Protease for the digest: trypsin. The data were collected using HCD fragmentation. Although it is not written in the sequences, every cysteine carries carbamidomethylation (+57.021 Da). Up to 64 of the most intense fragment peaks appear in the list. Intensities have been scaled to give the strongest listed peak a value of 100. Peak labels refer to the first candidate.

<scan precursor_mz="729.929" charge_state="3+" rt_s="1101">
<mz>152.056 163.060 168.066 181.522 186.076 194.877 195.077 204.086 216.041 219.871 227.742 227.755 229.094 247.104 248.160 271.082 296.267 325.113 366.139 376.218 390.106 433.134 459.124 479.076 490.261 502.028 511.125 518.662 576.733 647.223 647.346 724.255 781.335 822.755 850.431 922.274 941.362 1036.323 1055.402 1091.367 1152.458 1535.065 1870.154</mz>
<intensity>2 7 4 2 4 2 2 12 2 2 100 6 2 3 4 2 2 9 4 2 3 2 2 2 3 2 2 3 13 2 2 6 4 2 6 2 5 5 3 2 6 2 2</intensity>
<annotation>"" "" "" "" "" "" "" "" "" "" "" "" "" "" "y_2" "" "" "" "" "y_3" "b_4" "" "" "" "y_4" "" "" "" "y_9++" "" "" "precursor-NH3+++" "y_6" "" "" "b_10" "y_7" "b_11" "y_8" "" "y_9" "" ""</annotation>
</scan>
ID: DGGCCGGSGNNPNCCMNQTK
Match confidence: probable, 90%
Mods: only the fixed ones
Formula: C78H126N30O34S5
Theoretical neutral mass: 2186.7656 Da
Neutral mass: 2186.765 Da
Order taken from the database: D1-C4, C5-N10, C15-M16, T19-K20